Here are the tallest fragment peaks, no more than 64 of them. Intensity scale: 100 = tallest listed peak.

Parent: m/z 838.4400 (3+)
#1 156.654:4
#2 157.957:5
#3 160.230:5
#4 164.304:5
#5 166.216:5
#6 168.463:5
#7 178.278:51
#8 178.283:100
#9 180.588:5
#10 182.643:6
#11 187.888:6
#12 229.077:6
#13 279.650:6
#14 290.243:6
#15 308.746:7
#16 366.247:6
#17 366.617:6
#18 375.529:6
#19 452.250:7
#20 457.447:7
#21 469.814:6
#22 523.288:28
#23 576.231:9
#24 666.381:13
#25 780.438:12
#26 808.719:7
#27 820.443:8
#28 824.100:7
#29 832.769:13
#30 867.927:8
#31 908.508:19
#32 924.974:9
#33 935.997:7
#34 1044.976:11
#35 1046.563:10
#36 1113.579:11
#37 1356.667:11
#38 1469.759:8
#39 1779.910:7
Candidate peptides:
#1 RYISFIPFSEDIHELTLTGFK (confidence 0.90)
PTMs: none
Share of listed intensity explained: 24%
Cleavages seen: 6 of 20
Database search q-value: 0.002
Observed mass: 2512.298 Da
Explained peaks: 452.25: y(4) | 666.38: y(6) | 908.51: y(8) | 523.29: y(9)(2+) | 780.44: b(6) | 867.93: b(14)(2+) | 832.77: precursor-17(3+) | 576.23: PFSED internal

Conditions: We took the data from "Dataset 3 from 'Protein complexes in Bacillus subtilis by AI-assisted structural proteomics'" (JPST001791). The sample was prepared from Bacillus subtilis subsp. subtilis str. 168. Conditions of this sample: strain: 168; material: cells, soluble proteome; treatment: in-cell crosslinking with DSSO; extract: crosslinked peptides enriched by cation exchange and size exclusion chromatography. The protease here was trypsin. Measurements were performed with Orbitrap Fusion Lumos as the instrument.